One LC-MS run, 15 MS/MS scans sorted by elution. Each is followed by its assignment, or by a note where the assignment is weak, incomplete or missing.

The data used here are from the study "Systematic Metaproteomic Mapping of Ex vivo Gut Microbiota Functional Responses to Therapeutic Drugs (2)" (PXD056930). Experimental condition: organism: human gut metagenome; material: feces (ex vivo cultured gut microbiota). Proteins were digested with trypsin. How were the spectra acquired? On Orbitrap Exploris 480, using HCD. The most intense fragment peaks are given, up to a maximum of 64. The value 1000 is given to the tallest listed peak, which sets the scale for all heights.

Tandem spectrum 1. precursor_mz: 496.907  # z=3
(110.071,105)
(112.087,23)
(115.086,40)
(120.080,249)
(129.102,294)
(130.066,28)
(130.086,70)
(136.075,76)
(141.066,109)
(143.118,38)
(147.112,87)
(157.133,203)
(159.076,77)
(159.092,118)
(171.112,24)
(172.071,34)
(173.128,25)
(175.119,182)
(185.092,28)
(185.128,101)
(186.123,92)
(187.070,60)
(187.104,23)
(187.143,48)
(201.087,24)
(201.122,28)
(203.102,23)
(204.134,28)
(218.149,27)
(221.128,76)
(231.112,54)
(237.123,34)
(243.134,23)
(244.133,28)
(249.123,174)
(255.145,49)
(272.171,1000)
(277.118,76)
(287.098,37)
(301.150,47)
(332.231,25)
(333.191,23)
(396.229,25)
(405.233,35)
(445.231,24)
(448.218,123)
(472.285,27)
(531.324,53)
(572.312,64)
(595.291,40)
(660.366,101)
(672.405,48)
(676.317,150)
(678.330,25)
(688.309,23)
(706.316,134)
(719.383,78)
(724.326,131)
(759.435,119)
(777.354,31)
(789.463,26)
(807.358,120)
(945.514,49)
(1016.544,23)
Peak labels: [(129.102, "y_1-H2O"), (759.435, "y_7"), (159.092, "imm W"), (660.366, "y_6"), (147.112, "y_1"), (159.076, "a_2"), (130.086, "y_1-NH3"), (187.070, "b_2"), (531.324, "y_5"), (945.514, "y_8"), (332.231, "y_3"), (1016.544, "y_9")]
Suggested sequence: ADNGDAWVEAQGKK
Confidence: 0.90

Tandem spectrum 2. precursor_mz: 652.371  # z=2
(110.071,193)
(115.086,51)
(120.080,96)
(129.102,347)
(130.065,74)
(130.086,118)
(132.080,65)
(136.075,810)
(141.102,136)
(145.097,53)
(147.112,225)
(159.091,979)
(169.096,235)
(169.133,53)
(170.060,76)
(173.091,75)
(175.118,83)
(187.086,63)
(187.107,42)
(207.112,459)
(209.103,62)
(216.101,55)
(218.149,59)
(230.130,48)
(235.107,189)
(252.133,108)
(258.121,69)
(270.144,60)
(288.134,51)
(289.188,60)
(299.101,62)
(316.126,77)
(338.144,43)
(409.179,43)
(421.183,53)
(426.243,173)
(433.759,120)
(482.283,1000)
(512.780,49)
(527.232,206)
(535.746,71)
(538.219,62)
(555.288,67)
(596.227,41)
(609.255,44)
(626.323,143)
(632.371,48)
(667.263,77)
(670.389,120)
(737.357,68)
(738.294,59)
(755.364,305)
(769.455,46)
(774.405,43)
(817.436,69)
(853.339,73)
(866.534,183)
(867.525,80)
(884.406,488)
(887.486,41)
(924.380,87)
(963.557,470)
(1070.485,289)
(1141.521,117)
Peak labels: [(482.283, "y_10^2"), (963.557, "y_10"), (129.102, "y_1-H2O"), (147.112, "y_1"), (670.389, "y_7"), (433.759, "y_9^2"), (130.086, "y_1-NH3"), (252.133, "b_3-H2O"), (173.091, "b_2"), (270.144, "b_3"), (145.097, "a_2"), (769.455, "y_8")]
Suggested sequence: ATPAPPVGPALGQK
Confidence: 0.99
Apparently also in the isolation window: YAWEEAEHAAK/2 at m/z 652.80, with y_2 218.149, b_2 235.107, y_3 289.188, b_3 421.183, y_4 426.243, y_5 555.288, y_6 626.323, y_7 755.364, y_8 884.406, y_9 1070.485, y_10 1141.521

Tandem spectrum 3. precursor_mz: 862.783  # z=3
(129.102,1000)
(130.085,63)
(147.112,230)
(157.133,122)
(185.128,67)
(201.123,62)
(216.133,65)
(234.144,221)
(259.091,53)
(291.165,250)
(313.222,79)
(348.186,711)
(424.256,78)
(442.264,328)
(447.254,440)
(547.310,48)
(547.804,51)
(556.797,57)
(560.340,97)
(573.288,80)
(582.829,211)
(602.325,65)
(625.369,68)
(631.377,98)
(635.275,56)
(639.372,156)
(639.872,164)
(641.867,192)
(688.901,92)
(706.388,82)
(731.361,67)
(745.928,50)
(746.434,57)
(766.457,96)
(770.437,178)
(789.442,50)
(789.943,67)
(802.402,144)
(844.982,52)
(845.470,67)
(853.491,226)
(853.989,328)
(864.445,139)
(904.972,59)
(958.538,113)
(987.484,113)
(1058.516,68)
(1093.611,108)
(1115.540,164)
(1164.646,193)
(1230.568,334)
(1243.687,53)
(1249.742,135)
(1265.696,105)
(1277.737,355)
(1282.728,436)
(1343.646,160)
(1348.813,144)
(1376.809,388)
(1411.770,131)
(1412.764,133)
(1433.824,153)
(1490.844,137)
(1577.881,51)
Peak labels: [(1230.568, "y_12"), (1115.540, "y_11"), (1343.646, "y_13"), (802.402, "y_7"), (987.484, "y_9"), (1058.516, "y_10"), (731.361, "y_6"), (602.325, "y_5"), (556.797, "b_10-H2O^2"), (1243.687, "b_11")]
Suggested sequence: KVEVTKENTTIIDGAGQAEAIENR
Confidence: 0.90
Apparently also in the isolation window: ALKEPARPMVAIVGGSK/2 at m/z 862.50, with y_1 147.112, b_2 185.128, y_2 234.144, y_3 291.165, b_3 313.222, y_4 348.186, b_4 442.264, y_5 447.254, y_6 560.340, y_7 631.377, b_7 766.457, y_10 958.538, b_10 1093.611, b_11 1164.646, b_12 1277.737, y_13 1282.728, b_13 1376.809, y_14 1411.770, b_14 1433.824, b_15 1490.844, b_16 1577.881

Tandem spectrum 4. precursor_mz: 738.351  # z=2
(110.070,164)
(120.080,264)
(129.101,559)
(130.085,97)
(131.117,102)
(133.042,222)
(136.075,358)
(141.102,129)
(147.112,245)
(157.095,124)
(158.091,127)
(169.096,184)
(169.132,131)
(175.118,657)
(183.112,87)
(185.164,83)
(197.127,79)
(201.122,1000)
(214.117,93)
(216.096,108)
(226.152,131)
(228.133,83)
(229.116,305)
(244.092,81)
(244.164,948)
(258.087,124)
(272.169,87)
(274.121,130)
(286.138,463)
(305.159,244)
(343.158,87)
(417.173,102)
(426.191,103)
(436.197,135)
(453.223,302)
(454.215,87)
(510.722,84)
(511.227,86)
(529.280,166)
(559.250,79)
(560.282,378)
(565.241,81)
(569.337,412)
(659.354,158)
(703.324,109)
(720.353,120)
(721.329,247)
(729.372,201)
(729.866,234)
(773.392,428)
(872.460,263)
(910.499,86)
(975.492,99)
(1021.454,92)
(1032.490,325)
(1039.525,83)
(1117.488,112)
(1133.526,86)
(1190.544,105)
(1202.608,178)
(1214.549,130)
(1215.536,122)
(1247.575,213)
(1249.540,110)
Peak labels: [(201.122, "a_2"), (244.164, "y_2"), (129.101, "y_1-H2O"), (286.138, "b_3"), (773.392, "y_7"), (560.282, "y_5"), (1032.490, "y_9"), (229.116, "b_2"), (872.460, "y_8"), (147.112, "y_1"), (133.042, "imm C(cam)"), (1247.575, "y_12"), (659.354, "y_6"), (226.152, "y_2-H2O"), (169.132, "internal VP-CO"), (157.095, "internal VG"), (216.096, "internal GGT"), (426.191, "b_5-H2O"), (130.085, "y_1-NH3"), (214.117, "internal VN"), (343.158, "b_4"), (1133.526, "y_10"), (197.127, "internal VP")]
Suggested sequence: EVGGTC(+57.02)VNVGC(+57.02)VPK
Confidence: 0.99

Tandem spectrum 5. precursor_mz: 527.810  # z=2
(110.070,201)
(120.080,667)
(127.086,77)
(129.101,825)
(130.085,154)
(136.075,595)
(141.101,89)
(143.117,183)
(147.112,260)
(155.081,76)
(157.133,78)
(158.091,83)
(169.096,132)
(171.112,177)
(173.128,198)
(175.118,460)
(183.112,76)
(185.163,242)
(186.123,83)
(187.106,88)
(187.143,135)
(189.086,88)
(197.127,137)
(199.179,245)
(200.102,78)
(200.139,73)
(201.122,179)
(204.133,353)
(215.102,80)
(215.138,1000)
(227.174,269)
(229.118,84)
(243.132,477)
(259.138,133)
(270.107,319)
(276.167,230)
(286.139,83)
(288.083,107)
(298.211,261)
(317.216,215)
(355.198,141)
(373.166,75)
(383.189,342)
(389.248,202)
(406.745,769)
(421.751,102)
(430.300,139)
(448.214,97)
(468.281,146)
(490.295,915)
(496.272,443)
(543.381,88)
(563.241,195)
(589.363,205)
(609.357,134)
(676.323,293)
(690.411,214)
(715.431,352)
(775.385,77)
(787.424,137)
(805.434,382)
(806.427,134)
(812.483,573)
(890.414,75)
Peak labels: [(215.138, "a_2"), (129.101, "y_1-H2O"), (406.745, "y_8^2"), (812.483, "y_8"), (243.132, "b_2"), (496.272, "internal PGDIL"), (204.133, "y_2"), (715.431, "y_7"), (383.189, "internal PGDI"), (270.107, "internal PGD"), (147.112, "y_1"), (317.216, "y_3"), (130.085, "y_1-NH3"), (430.300, "y_4"), (609.357, "internal PGDILI"), (187.106, "y_2-NH3"), (543.381, "y_5"), (286.139, "internal GDI"), (186.123, "y_2-H2O")]
Suggested sequence: IEPGDILIGK
Confidence: 0.99
Apparently also in the isolation window: FKGDDIVDTVTLTR/3 at m/z 527.28, with y_1 175.118, b_2 276.167, y_3 389.248, b_4 448.214, y_4 490.295, b_5 563.241, y_5 589.363, b_6 676.323, y_6 690.411, y_7 805.434, b_8 890.414

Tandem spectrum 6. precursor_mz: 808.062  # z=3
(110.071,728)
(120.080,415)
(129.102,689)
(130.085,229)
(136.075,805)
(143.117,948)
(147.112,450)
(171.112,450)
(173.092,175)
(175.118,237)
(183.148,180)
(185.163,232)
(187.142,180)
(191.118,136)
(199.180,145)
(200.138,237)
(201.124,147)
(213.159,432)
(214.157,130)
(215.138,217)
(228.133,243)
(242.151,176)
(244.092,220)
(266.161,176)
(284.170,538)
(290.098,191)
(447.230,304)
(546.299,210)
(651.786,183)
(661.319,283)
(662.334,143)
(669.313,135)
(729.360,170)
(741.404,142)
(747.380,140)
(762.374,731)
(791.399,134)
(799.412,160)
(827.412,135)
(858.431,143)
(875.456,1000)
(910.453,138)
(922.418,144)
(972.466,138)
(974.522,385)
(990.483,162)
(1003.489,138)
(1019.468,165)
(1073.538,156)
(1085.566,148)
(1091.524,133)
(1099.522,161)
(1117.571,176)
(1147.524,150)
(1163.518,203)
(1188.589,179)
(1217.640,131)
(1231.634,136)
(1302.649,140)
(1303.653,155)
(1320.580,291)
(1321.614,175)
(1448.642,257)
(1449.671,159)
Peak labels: [(875.456, "y_7"), (143.117, "a_2"), (136.075, "imm Y"), (762.374, "y_6"), (110.071, "imm H"), (129.102, "y_1-H2O"), (284.170, "y_2"), (171.112, "b_2"), (147.112, "y_1"), (213.159, "internal VL"), (974.522, "y_8"), (447.230, "y_3"), (1320.580, "b_12"), (661.319, "y_5"), (1448.642, "b_13"), (228.133, "internal QV"), (200.138, "internal QV-CO"), (185.163, "internal VL-CO"), (130.085, "y_1-NH3"), (244.092, "internal DQ"), (215.138, "internal LT"), (546.299, "y_4"), (651.786, "b_12-H2O^2"), (187.142, "internal LT-CO"), (266.161, "y_2-H2O"), (799.412, "a_8"), (1085.566, "y_9-NH3"), (201.124, "internal TV"), (858.431, "y_7-NH3"), (972.466, "b_9-H2O"), (827.412, "b_8"), (1091.524, "b_10")]
Suggested sequence: GLMTTVHSYTNDQVLTDVYHK
Confidence: 0.99

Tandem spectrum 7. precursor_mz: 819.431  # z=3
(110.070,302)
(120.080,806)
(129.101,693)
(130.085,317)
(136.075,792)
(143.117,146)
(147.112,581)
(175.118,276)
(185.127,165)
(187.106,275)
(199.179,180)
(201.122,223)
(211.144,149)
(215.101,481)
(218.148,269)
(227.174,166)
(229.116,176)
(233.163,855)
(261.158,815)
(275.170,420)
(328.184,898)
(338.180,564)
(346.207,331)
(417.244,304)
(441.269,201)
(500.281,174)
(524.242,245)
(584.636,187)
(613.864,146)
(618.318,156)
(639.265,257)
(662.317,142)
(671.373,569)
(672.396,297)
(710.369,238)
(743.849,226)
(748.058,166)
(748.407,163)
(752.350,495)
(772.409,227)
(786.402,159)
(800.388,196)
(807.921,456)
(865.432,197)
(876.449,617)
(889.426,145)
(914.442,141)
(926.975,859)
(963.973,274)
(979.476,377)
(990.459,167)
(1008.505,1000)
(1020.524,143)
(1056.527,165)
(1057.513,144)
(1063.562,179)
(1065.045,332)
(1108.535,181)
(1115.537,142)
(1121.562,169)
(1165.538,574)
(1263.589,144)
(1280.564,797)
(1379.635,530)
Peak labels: [(1008.505, "y_20^2"), (328.184, "b_3"), (926.975, "y_19^2"), (136.075, "imm Y"), (129.101, "y_1-H2O"), (876.449, "y_18^2"), (147.112, "y_1"), (671.373, "y_14^2"), (215.101, "b_2"), (807.921, "y_17^2"), (275.170, "y_3"), (1065.045, "y_21^2"), (346.207, "y_4"), (130.085, "y_1-NH3"), (417.244, "y_5"), (110.070, "imm H"), (672.396, "y_8"), (187.106, "a_2"), (963.973, "b_18^2"), (218.148, "y_2"), (710.369, "y_21^3"), (772.409, "y_16^2"), (201.122, "y_2-NH3"), (441.269, "b_4"), (199.179, "internal IL-CO"), (229.116, "internal DI"), (227.174, "internal IL"), (748.058, "y_22^3"), (185.127, "internal LA"), (1056.527, "y_21-NH3^2"), (786.402, "y_23^3"), (613.864, "y_13^2"), (1020.524, "b_19^2"), (1115.537, "b_10")]
Suggested sequence: VDILYTHASDDRVLADAAIAAGAK
Confidence: 0.99

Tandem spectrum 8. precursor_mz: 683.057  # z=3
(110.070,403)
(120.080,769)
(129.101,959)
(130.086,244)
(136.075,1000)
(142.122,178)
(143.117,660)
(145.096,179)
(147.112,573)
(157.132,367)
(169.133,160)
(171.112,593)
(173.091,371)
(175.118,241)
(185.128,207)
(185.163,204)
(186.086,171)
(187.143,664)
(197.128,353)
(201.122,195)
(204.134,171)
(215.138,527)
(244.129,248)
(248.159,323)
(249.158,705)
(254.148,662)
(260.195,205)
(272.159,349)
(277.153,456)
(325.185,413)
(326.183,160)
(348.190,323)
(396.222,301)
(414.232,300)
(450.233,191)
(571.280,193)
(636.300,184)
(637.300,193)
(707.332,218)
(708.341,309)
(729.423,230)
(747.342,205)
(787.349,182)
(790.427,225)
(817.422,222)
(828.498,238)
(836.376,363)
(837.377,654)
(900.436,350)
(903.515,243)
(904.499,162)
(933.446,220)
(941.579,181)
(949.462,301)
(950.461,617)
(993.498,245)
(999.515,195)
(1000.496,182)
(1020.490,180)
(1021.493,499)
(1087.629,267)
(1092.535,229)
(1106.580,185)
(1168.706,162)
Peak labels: [(129.101, "y_1-H2O"), (187.143, "y_3^2"), (147.112, "y_1"), (215.138, "b_2"), (110.070, "imm H"), (197.128, "b_2-H2O"), (993.498, "b_9"), (130.086, "y_1-NH3"), (828.498, "y_8"), (729.423, "y_7"), (260.195, "y_2"), (1106.580, "b_10"), (941.579, "y_9"), (1168.706, "y_11")]
Suggested sequence: ITEEVGHINILVNNAGIIK
Confidence: 0.99
Apparently also in the isolation window: GLTAAIEAADAMTK/2 at m/z 681.85, with b_2 171.112, y_2 248.159, b_3 272.159, b_5 414.232, y_4 450.233, y_6 636.300, y_7 707.332, y_8 836.376, y_9 949.462

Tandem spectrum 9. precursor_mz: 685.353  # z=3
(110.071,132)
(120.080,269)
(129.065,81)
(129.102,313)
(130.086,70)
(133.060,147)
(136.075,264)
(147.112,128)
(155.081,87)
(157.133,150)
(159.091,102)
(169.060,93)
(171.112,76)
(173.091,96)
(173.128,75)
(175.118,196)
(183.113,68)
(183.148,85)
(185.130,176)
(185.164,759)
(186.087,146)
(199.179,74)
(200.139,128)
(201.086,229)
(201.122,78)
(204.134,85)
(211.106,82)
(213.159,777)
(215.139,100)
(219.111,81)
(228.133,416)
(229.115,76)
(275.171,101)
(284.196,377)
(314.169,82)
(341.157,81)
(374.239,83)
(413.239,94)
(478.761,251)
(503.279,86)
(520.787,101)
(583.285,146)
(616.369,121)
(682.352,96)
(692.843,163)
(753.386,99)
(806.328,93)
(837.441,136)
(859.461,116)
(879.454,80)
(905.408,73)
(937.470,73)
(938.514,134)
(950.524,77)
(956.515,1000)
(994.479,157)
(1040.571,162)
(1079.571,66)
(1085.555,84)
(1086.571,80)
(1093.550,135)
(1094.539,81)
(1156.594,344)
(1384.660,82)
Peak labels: [(228.133, "b_2"), (120.080, "imm F"), (175.118, "y_1"), (692.843, "y_12^2"), (994.479, "y_8"), (1093.550, "y_9"), (110.071, "imm H"), (200.139, "a_2"), (753.386, "b_14-NH3^2"), (211.106, "b_2-NH3"), (879.454, "y_7")]
Suggested sequence: LNIIDTPGHVDFTVEVER
Confidence: 0.40
Other candidates: INIIDTPGHVDFTVEVER - 0.40; INLIDTPGHVDFTVEVER - 0.15
Apparently also in the isolation window: VLAEPGWLEVAGK/2 at m/z 684.88, with y_1 147.112, y_2 204.134, b_2 213.159, y_3 275.171, b_3 284.196, y_4 374.239, b_4 413.239, y_5 503.279, y_8 859.461, y_9 956.515, y_10 1085.555, y_11 1156.594

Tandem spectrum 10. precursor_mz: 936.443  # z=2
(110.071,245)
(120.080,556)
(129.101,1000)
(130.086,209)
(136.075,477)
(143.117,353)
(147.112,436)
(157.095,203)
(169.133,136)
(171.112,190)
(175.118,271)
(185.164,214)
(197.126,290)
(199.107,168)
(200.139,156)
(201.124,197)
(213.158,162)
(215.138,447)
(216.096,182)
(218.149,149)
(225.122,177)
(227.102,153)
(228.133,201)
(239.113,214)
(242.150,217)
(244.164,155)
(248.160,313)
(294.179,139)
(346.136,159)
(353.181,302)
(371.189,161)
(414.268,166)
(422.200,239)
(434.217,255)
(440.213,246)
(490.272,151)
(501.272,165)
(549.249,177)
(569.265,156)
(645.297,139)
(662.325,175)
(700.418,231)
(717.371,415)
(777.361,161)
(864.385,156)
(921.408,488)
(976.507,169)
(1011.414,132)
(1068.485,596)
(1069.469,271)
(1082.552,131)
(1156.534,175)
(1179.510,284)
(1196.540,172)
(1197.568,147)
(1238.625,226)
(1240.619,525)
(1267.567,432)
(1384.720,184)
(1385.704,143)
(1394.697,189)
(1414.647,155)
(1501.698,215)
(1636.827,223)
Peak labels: [(129.101, "y_1-H2O"), (1068.485, "y_10"), (120.080, "imm F"), (921.408, "y_9"), (215.138, "a_2"), (147.112, "y_1"), (1267.567, "y_12"), (248.160, "y_2"), (353.181, "b_3-H2O"), (1179.510, "y_11-NH3"), (434.217, "y_4"), (440.213, "b_4-H2O"), (1501.698, "y_14"), (130.086, "y_1-NH3"), (225.122, "b_2-H2O"), (549.249, "y_5"), (662.325, "y_6"), (1196.540, "y_11"), (777.361, "y_7"), (371.189, "b_3"), (864.385, "y_8"), (1414.647, "y_13"), (645.297, "y_6-NH3")]
Suggested sequence: ELQSFAQFGSDLDADTK
Confidence: 0.90

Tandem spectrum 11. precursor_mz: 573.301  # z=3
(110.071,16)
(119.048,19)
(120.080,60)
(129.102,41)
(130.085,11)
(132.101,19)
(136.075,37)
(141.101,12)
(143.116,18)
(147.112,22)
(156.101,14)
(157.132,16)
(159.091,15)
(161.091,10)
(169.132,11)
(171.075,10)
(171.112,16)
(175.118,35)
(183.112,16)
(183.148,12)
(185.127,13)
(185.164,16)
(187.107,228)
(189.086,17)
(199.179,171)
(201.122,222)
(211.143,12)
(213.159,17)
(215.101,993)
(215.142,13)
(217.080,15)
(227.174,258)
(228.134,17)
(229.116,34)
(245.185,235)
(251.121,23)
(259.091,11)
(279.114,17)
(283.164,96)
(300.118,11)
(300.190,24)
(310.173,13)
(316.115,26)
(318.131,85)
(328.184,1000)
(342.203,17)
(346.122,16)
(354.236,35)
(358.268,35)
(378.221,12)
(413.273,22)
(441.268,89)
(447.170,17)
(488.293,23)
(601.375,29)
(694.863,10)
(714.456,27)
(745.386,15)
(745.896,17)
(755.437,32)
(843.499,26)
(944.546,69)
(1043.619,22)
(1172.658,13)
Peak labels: [(201.122, "a_2"), (944.546, "y_8"), (175.118, "y_1"), (229.116, "b_2"), (601.375, "y_5"), (714.456, "y_6"), (843.499, "y_7"), (488.293, "y_4"), (1043.619, "y_9"), (745.386, "y_13^2"), (1172.658, "y_10"), (694.863, "y_12^2")]
Suggested sequence: DITSEEVTELLANKR
Confidence: 0.90

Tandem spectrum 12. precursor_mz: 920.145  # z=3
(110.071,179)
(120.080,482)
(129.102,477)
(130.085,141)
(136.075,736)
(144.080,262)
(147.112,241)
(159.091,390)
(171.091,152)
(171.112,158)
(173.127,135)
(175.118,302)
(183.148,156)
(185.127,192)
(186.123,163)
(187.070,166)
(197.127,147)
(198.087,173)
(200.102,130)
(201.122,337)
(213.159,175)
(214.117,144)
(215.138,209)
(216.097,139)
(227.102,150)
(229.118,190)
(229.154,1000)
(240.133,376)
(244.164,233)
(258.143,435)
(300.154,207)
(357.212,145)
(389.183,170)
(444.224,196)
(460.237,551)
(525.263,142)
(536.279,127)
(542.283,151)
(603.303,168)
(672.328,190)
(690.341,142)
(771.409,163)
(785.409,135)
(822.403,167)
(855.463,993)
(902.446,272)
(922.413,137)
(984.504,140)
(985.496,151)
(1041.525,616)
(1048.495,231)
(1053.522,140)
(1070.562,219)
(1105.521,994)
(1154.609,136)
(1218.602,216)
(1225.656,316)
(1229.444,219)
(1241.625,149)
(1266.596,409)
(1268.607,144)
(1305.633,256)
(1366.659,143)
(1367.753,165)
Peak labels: [(1105.521, "y_10"), (855.463, "y_8-CH4SO"), (1041.525, "y_10-CH4SO"), (460.237, "y_8^2"), (258.143, "b_3"), (240.133, "b_3-H2O"), (175.118, "y_1"), (902.446, "y_8-NH3"), (1305.633, "y_12"), (1048.495, "y_9"), (1070.562, "b_12"), (1218.602, "y_11"), (300.154, "internal IGE"), (822.403, "y_7"), (542.283, "b_6"), (357.212, "b_4"), (525.263, "b_6-NH3"), (984.504, "y_9-CH4SO"), (1053.522, "b_12-NH3"), (1154.609, "y_11-CH4SO"), (536.279, "y_4")]
Suggested sequence: GSIVNAGESVGVIAAQSIGEPGTQLTM(+15.99)R
Confidence: 0.90

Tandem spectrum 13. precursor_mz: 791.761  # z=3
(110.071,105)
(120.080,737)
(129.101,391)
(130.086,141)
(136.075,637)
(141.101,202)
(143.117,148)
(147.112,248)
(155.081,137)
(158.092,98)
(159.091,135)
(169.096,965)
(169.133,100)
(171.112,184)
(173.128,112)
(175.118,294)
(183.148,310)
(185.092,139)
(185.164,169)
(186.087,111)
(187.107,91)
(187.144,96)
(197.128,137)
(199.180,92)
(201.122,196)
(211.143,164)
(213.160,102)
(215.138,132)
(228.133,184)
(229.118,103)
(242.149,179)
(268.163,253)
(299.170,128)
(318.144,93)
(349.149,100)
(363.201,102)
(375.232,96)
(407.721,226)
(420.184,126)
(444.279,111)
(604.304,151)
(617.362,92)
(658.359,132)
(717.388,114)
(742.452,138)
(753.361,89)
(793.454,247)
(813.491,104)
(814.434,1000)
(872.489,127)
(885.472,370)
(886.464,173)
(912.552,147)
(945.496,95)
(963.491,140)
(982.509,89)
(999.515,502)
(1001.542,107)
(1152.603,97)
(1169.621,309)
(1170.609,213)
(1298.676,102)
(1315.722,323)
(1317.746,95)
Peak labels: [(814.434, "y_7"), (136.075, "imm Y"), (999.515, "y_9"), (885.472, "y_8"), (1169.621, "y_11"), (175.118, "y_1"), (268.163, "internal GPI"), (407.721, "y_7^2"), (171.112, "b_2"), (228.133, "b_3"), (604.304, "y_5"), (143.117, "a_2"), (963.491, "b_10"), (299.170, "internal LQG"), (717.388, "y_6"), (349.149, "internal GGYA"), (158.092, "y_1-NH3"), (1152.603, "y_11-NH3"), (375.232, "y_3"), (318.144, "internal YGP"), (753.361, "b_8")]
Suggested sequence: LGGYAAYGPILQGLNAPINDLSR
Confidence: 0.98

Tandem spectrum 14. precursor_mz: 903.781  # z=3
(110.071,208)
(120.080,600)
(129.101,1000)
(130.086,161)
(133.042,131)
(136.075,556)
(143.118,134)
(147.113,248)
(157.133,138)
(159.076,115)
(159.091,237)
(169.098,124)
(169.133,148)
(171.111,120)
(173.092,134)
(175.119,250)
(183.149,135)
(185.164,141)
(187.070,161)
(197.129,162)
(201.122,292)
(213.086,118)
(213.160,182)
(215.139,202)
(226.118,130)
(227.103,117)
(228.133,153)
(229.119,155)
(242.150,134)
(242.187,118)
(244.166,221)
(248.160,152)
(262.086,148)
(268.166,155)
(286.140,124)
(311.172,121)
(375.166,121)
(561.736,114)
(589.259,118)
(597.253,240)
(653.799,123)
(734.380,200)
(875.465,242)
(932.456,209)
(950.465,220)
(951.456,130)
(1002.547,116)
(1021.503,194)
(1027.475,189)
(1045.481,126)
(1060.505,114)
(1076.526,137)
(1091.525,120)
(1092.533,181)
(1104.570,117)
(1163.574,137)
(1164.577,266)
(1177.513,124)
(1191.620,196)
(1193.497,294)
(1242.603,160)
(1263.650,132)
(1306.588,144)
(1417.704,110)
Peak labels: [(129.101, "y_1-H2O"), (1193.497, "b_12"), (147.113, "y_1"), (950.465, "y_9"), (932.456, "y_9-H2O"), (734.380, "y_7"), (1191.620, "y_12"), (1021.503, "y_10"), (1092.533, "y_11"), (130.086, "y_1-NH3"), (248.160, "y_2"), (262.086, "b_2"), (1306.588, "b_13"), (242.150, "internal GAI"), (375.166, "b_3"), (311.172, "b_3-CH4SO")]
Suggested sequence: NM(+15.99)ITGAAQM(+15.99)DGAILVVAATDGVMAQTK
Confidence: 0.90

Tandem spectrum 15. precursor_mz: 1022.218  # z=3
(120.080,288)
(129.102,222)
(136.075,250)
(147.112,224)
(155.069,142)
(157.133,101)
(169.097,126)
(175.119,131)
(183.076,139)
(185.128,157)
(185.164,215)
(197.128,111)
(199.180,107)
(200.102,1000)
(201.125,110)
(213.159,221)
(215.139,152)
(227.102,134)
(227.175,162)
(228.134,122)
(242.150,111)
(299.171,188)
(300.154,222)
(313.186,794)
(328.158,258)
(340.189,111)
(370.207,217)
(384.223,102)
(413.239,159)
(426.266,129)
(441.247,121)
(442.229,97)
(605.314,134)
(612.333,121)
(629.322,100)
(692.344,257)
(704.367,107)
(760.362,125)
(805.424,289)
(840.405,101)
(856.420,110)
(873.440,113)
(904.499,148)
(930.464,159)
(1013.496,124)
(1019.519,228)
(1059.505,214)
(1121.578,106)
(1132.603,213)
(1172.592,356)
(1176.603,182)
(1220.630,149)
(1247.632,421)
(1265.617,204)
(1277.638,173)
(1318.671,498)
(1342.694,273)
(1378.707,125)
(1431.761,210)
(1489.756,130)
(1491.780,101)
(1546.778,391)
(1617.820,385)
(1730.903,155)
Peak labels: [(1247.632, "y_25-NH3^2"), (805.424, "y_7"), (147.112, "y_1"), (129.102, "y_1-H2O"), (370.207, "b_4"), (1431.761, "y_29-H2O^2"), (299.171, "b_3"), (1176.603, "y_11"), (1277.638, "y_12"), (185.128, "b_2"), (704.367, "y_6"), (157.133, "a_2")]
Suggested sequence: ALNALAPALPELLGGSADLTGSNLTNWTGVK
Confidence: 0.90